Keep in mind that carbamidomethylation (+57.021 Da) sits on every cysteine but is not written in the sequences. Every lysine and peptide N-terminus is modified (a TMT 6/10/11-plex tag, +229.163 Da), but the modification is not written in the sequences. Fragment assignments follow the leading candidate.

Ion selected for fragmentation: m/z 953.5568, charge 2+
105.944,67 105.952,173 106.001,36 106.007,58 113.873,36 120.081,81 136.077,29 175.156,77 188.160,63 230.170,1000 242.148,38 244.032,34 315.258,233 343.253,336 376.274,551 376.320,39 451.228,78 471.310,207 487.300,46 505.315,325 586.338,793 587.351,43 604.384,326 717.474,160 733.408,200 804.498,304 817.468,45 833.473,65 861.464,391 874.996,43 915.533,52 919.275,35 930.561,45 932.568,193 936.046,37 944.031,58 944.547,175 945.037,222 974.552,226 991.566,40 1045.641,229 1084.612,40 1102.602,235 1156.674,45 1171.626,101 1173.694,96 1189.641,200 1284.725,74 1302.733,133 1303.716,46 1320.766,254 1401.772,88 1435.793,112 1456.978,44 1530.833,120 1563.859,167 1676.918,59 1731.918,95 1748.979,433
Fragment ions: y1 +K 376.274 | y2 +E 505.315 | y3 +V 604.384 | y4 +I 717.474 | y5 +S 804.498 | y6 +Q 932.568 | y7 +L 1045.641 | y8 +Q 1173.694 | y8(2+) 587.351 | y9 +F 1320.766 | y10 +D 1435.793 | y11 +Q 1563.859 | b1 +I 343.253 | b2 +Q 471.310 | b3 +D 586.338 | b4 +F 733.408 | b5 +Q 861.464 | b6 +L 974.552 | b7 +Q 1102.602 | b8 +S 1189.641 | b9 +I 1302.733 | b10 +V 1401.772 | b11 +E 1530.833 | y2-H2O 487.300 | y6-NH3 915.533 | y8-NH3 1156.674 | b8-H2O 1171.626 | b9-H2O 1284.725 | a1 315.258 | a5 833.473 | precursor-H2O(2+) 944.547 | precursor-NH3(2+) 945.037 | internal QL 242.148 | immonium F 120.081 | cleaved tag 230.170
Interpretation: IQDFQLQSIVEK
Probability correct: 99%
Other possibilities: none in contention
Elemental formula: C81[13C]8H146N18[15N]2O25
Theoretical neutral mass: 1905.0977 Da
Error: +0.7 ppm
Intensity explained: 82%
Backbone bonds with an ion: 11 of 11
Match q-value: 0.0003
Precursor neutral mass: 1905.099 Da
Residues the ladder does not order: none

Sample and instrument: The sample originates from Gallus gallus. Sample conditions: strain: specific-pathogen-free chicken; material: bursa of Fabricius; fraction: 5. Protease for the digest: trypsin. Instrument: Q Exactive Plus; fragmentation: HCD.